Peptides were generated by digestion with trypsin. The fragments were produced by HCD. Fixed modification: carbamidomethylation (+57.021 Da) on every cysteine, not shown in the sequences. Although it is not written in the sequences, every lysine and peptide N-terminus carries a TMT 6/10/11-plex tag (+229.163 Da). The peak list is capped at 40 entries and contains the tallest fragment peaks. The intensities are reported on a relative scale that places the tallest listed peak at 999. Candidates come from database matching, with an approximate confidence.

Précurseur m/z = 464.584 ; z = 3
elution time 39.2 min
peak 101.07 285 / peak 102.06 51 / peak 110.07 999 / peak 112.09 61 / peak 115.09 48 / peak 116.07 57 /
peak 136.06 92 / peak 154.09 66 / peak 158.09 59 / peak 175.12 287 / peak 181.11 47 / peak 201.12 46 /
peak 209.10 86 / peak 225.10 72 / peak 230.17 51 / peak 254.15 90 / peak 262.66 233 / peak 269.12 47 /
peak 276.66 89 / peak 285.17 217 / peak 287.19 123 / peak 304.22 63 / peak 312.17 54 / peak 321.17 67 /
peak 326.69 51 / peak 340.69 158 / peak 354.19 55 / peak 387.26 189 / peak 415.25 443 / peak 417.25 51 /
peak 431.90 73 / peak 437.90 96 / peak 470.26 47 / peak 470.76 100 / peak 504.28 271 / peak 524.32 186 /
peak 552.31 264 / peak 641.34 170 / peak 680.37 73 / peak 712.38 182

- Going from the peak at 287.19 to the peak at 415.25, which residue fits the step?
  With a residue mass of 128.06, glutamine (Q) matches the gap of 128.06.

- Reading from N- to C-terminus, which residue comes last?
  R, arginine.

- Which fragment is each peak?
  y1: 175.12
y3: 417.25
y4: 504.28
y5: 641.34
y5++: 321.17
y6: 712.38
b1: 287.19
b2: 415.25
b3: 552.31
b3++: 276.66
b4: 680.37
b4++: 340.69
y1-NH3: 158.09
y5-H2O++: 312.17
a2: 387.26
a3: 524.32
int. AH-CO: 181.11
int. SL: 201.12
int. AH: 209.10
int. HS: 225.10
immonium Q: 101.07
immonium E: 102.06
immonium H: 110.07
immonium R-NH3: 112.09
intact tag: 230.17

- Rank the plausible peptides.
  {"GQHQAHSLER": 0.99}

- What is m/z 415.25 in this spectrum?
  m/z 415.25 = b2; the first 2 residues (GQ), charge 1+.

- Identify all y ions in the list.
  y1, y3, y4, y5 and y6.